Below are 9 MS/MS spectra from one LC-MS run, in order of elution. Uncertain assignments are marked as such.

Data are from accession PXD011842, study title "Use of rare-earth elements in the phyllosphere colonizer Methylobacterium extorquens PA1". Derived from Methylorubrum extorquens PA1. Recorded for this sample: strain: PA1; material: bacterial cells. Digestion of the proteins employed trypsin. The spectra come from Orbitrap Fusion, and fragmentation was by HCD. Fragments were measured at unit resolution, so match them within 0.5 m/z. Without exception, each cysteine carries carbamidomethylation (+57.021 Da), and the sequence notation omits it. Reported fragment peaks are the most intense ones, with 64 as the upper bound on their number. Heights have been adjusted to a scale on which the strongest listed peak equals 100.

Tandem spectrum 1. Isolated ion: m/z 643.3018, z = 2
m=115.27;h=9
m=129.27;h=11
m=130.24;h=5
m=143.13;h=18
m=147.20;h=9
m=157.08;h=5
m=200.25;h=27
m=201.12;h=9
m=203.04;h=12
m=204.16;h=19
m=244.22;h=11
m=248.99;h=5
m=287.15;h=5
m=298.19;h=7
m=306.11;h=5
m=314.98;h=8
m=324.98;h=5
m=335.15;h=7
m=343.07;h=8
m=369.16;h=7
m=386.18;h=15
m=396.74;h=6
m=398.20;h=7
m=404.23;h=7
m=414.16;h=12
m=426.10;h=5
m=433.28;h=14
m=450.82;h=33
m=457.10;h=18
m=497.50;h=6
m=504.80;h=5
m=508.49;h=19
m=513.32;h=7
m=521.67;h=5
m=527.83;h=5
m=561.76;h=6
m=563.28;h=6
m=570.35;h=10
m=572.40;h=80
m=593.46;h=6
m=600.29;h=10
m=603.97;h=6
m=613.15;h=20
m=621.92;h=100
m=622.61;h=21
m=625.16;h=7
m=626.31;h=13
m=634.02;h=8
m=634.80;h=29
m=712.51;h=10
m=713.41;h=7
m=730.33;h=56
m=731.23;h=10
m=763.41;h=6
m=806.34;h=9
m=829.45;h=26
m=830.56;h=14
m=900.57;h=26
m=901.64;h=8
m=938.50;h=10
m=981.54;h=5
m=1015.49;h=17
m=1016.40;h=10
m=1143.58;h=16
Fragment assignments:
147.20  y1
204.16  y2
433.28  y5
570.35  y6
730.33  y7
829.45  y8
900.57  y9
450.82  y9^2+
1015.49  y10
508.49  y10^2+
1143.58  y12
572.40  y12^2+
143.13  b1
200.25  b2
386.18  b4
457.10  b5
981.54  b10
287.15  y3-18
563.28  y12-18^2+
369.16  b4-17
115.27  a1
731.23  y7 iso1
830.56  y8 iso1
901.64  y9 iso1
1016.40  y10 iso1
Shortlist:
  (carb)-VGADAVCHGATGK [highly likely]
Molecular formula: C51H84N18O19S; Monoisotopic mass: 1284.5881 Da; Mass error: +0.7 ppm; Source protein: Argininosuccinate synthase (argG, A0A1S1P3R3); Residues: 118-130; Order not shown by the fragments: G9-A10

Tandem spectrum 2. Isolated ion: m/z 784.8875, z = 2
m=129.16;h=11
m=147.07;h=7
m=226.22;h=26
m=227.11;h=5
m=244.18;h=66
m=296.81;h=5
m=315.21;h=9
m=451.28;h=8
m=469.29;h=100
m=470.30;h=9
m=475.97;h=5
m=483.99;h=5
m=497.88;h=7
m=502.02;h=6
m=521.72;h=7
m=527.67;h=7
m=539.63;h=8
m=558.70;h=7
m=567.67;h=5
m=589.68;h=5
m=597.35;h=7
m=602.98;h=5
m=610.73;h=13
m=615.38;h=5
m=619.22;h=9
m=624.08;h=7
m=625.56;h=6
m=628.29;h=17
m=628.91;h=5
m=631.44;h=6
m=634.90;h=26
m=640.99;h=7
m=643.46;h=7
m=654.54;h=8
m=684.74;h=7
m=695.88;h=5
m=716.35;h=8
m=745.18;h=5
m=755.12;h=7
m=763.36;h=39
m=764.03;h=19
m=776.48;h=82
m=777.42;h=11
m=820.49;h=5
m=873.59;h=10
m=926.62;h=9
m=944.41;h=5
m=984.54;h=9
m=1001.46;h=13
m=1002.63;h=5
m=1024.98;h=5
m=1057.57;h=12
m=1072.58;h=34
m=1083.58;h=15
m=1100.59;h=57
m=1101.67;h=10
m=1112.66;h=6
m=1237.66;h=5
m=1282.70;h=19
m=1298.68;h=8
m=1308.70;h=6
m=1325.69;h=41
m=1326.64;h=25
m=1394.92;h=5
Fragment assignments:
147.07  y1
244.18  y2
315.21  y3
469.29  y5
625.56  y7
926.62  y10
1112.66  y12
634.90  y13^2+
643.46  b6
873.59  b8
944.41  b9
1001.46  b10
1100.59  b11
628.29  b13^2+
1325.69  b14
129.16  y1-18
226.22  y2-18
451.28  y5-18
984.54  b10-17
1083.58  b11-17
1237.66  b13-17
1308.70  b14-17
654.54  b14-18^2+
615.38  a6
716.35  a7
1072.58  a11
470.30  y5 iso1
1002.63  b10 iso1
1101.67  b11 iso1
1326.64  b14 iso1
Shortlist:
  (carb)-AADRADTEAGVPGAPK [more likely than not]

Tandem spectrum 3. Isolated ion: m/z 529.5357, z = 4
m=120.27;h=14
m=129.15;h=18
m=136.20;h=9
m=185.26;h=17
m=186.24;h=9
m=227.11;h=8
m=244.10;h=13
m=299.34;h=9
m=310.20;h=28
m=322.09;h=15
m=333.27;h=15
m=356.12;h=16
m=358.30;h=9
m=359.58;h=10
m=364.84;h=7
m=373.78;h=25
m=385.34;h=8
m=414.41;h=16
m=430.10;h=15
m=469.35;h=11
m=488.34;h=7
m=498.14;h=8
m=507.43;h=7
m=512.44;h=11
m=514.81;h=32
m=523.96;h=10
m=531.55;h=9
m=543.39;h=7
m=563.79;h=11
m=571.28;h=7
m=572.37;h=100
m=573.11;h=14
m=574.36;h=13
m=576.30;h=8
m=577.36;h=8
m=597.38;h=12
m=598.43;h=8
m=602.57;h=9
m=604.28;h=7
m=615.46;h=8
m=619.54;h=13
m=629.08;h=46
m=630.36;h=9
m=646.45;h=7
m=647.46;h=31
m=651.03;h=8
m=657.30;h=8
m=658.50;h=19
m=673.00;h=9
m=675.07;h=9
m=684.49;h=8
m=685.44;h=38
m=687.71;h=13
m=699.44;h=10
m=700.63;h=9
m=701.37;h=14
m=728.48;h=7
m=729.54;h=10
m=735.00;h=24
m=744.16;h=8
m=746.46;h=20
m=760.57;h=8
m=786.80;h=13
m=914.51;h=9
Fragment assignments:
333.27  y3
658.50  y6
914.51  y8
514.81  y9^2+
572.37  y10^2+
629.08  y11^2+
685.44  y12^2+
735.00  y13^2+
647.46  b6
746.46  b7
373.78  b7^2+
414.41  y4-18
512.44  y5-17
488.34  b4-17
630.36  b6-17
728.48  b7-18
729.54  b13^2+ or b7-17
120.27  F immonium
Shortlist:
  FDKNAAVLIN(deam)NQKEPVGTR [more likely than not]
  FDKNAAVLINN(deam)QKEPVGTR [less likely]
Source protein: Large ribosomal subunit protein uL14 (rplN, A9W4T0); Residues: 79-97

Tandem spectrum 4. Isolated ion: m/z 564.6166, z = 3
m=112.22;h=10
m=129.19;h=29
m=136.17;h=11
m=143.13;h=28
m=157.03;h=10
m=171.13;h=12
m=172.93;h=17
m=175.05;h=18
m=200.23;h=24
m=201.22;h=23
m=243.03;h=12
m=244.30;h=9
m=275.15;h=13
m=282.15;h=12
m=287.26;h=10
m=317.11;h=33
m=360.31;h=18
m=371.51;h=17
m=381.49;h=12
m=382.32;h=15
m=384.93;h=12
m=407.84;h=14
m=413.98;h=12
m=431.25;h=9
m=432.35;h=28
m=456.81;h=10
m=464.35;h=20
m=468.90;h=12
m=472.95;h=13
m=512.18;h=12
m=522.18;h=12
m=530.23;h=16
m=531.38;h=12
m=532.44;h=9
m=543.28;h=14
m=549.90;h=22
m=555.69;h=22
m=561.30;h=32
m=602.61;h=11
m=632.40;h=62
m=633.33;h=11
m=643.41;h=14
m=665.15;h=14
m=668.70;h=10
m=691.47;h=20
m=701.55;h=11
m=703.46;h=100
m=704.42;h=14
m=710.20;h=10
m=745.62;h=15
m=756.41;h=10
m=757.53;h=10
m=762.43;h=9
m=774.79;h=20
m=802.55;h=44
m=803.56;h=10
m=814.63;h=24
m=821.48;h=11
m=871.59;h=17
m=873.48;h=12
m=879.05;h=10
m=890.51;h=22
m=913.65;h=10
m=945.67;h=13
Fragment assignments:
432.35  y4
561.30  y5
632.40  y6
703.46  y7
802.55  y8
360.31  b3
691.47  b6
762.43  b7
890.51  b8
317.11  y3 or y6^2+
136.17  Y immonium
633.33  y6 iso1
704.42  y7 iso1
803.56  y8 iso1
Shortlist:
  (carb)-KSTPYAAQVAAEDAAR [less likely]
  K(carb)STPYAAQVAAEDAAR [less likely]

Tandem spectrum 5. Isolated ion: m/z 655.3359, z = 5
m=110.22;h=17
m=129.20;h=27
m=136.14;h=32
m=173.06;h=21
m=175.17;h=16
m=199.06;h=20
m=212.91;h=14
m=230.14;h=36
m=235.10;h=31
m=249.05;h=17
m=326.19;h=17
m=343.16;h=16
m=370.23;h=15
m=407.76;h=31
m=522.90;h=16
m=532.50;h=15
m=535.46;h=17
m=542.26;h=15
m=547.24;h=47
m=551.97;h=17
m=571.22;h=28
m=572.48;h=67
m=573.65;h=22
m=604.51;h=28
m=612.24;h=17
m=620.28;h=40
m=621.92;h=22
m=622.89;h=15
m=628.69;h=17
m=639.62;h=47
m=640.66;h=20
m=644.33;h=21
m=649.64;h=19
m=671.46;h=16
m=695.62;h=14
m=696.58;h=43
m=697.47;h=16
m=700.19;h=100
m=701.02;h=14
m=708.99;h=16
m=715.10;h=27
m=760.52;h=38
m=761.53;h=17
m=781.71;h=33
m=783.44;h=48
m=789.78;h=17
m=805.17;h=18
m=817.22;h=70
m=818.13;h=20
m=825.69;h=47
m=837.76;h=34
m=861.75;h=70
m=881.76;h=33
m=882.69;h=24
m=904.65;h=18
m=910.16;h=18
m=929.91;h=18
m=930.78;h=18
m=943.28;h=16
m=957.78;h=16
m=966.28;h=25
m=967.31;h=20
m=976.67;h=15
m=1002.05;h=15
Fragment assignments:
175.17  y1
343.16  y6^2+
407.76  y7^2+
621.92  y11^2+
700.19  y13^2+
817.22  y15^2+
881.76  y16^2+
929.91  y17^2+
620.28  y17^3+
783.44  y21^3+
837.76  y22^3+
943.28  y25^3+
571.22  b16^3+
966.28  b18^2+
199.06  b2-17
326.19  b4-18
671.46  y12^2+ or b19-18^3+
781.71  y14^2+ or b22^3+
110.22  H immonium
136.14  Y immonium
Shortlist:
  KSGATVFAYHVDHPEAYGVVTLDESGRPLR as its M+1 isotope [almost certain]
Molecular formula: C146H223N41O45; Monoisotopic mass: 3270.6422 Da; Source protein: Glucose-1-phosphate thymidylyltransferase (rfbA, A0AAX3WPQ6); Residues: 127-156; Order not shown by the fragments: K1-T5, V6-A8, H10-H13, V20-D23, S25-L29

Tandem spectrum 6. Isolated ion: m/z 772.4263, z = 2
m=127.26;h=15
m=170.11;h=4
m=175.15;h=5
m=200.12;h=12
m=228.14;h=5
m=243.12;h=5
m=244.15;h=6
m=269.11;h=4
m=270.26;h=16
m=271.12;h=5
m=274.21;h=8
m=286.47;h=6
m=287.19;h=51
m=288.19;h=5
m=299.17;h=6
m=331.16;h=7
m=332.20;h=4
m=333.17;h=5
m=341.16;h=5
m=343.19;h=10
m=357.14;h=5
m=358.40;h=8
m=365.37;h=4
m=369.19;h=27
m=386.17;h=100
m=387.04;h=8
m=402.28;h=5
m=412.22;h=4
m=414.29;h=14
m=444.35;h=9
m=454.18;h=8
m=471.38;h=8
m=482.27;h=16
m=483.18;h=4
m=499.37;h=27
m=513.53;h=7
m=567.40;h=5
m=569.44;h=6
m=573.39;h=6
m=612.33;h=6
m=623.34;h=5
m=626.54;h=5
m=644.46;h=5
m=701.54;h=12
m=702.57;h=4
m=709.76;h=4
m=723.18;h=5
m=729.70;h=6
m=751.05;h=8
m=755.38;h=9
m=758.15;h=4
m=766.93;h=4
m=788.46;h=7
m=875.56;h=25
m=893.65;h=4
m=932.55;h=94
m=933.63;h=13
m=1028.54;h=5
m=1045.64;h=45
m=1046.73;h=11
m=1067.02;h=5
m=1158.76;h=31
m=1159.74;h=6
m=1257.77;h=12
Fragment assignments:
175.15  y1
274.21  y2
331.16  y3
444.35  y4
573.39  y5
644.46  y6
701.54  y7
788.46  y8
875.56  y9
932.55  y10
1045.64  y11
1158.76  y12
1257.77  y13
287.19  b2
386.17  b3
499.37  b4
612.33  b5
1028.54  y11-17
269.11  b2-18
270.26  b2-17
369.19  b3-17
482.27  b4-17
358.40  a3
471.38  a4
387.04  b3 iso1
483.18  b4-17 iso1
702.57  y7 iso1
933.63  y10 iso1
1046.73  y11 iso1
1159.74  y12 iso1
Shortlist:
  (carb)-DKVIIGSSGAELGVR [more likely than not]
  DK(carb)VIIGSSGAELGVR [less likely]

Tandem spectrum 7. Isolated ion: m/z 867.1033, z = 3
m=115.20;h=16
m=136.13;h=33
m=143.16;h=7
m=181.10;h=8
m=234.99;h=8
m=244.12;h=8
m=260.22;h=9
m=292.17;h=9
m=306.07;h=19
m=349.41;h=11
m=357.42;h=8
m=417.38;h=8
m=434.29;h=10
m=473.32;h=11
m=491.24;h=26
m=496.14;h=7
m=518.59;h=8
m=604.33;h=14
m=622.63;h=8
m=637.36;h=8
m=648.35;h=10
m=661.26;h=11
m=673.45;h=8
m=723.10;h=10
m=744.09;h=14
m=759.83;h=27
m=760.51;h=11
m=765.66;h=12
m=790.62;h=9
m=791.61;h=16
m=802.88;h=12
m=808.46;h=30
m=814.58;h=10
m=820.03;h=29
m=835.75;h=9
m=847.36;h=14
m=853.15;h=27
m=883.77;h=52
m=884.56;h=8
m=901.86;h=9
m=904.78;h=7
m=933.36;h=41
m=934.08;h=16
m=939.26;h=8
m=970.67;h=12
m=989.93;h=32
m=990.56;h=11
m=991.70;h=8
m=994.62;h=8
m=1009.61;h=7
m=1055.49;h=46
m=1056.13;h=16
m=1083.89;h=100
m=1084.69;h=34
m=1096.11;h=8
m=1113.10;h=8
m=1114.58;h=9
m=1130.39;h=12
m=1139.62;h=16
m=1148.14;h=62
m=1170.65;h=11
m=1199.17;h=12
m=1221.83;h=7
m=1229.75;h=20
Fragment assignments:
260.22  y2
473.32  y4
814.58  y7
790.62  y13^2+
883.77  y15^2+
933.36  y16^2+
622.63  y16^3+
989.93  y17^2+
1055.49  y18^2+
1083.89  y19^2+
765.66  y20^3+
820.03  y21^3+
143.16  b1
306.07  b2
434.29  b3
491.24  b4
835.75  b14^2+
1170.65  b20^2+
604.33  b5-18
1139.62  b10-18
115.20  a1
136.13  Y immonium
Shortlist:
  (carb)-VYQGMIVGEHNRENDLEVNVLK [highly likely]
Molecular formula: C111H179N33O37S; Monoisotopic mass: 2598.2860 Da; Mass error: +0.8 ppm; Source protein: Large ribosomal subunit assembly factor BipA (typA, A0A1S1P7R4); Residues: 517-538; Order not shown by the fragments: G8-E9, H10-N14, L16-V18, N19-V20, L21-K22

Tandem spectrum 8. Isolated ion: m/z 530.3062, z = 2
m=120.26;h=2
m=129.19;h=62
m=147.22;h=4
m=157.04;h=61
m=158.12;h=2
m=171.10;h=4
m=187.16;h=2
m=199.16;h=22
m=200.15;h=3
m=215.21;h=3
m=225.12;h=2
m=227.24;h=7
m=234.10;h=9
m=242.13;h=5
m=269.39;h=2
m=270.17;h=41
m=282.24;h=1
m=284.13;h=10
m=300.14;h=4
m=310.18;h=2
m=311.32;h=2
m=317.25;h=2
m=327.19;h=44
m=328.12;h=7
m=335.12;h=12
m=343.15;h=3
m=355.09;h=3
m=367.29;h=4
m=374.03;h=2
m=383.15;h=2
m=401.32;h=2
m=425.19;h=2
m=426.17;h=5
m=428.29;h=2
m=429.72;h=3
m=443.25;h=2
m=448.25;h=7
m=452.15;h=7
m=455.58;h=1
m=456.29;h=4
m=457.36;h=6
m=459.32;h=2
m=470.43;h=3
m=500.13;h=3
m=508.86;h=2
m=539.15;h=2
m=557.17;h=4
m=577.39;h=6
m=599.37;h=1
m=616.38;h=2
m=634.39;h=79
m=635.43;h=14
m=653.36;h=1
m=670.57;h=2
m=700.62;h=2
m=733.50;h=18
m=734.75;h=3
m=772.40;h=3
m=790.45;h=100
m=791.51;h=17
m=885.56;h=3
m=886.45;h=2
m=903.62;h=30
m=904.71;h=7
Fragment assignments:
147.22  y1
234.10  y2
335.12  y3
448.25  y4
577.39  y5
634.39  y6
733.50  y7
367.29  y7^2+
790.45  y8
903.62  y9
157.04  b1
270.17  b2
327.19  b3
426.17  b4
772.40  y8-18
129.19  a1
242.13  a2
635.43  y6 iso1
791.51  y8 iso1
904.71  y9 iso1
Shortlist:
  (carb)-LLGVGELTSK [highly likely]
Molecular formula: C46H82N12O16; Monoisotopic mass: 1058.5972 Da; Mass error: +0.6 ppm; Source protein: Large ribosomal subunit protein uL15 (rplO, A9W4S1); Residues: 116-125; Order not shown by the fragments: none

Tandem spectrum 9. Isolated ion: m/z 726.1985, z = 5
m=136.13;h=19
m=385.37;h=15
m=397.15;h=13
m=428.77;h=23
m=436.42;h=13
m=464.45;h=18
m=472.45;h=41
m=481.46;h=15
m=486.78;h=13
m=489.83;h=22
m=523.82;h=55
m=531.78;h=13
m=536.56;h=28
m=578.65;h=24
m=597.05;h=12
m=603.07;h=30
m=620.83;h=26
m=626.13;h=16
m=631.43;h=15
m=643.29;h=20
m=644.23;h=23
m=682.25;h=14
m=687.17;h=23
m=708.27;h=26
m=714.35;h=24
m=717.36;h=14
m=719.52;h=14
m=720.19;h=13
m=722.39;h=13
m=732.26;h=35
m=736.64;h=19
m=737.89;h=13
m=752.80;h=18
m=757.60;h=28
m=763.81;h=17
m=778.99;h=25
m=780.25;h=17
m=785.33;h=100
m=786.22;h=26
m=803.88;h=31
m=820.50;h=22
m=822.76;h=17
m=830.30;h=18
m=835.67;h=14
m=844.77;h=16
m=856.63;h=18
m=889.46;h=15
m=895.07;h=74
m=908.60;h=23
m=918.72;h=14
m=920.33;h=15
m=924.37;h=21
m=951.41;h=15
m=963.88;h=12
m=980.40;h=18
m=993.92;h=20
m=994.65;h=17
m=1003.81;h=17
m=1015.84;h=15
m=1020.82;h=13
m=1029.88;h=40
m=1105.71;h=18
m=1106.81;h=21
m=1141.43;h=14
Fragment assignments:
643.29  y6
1105.71  y10
603.07  y11^2+
736.64  y14^2+
785.33  y15^2+
920.33  y18^2+
644.23  b6
757.60  b7
856.63  b8
428.77  b8^2+
472.45  b9^2+
732.26  b13^2+
1029.88  b19^2+
1020.82  b19-18^2+
1106.81  b21^2+ or b10
136.13  Y immonium
Shortlist:
  SRDGLDLVSYLSRPLDAQAPGPLVLLVHGGPWAR as its M+1 isotope [highly likely]
Molecular formula: C164H261N47O46; Monoisotopic mass: 3624.9529 Da; Order not shown by the fragments: S1-D6, Y10-R13, P14-D16, A17-A19, G21-L23, L25-H28, G29-R34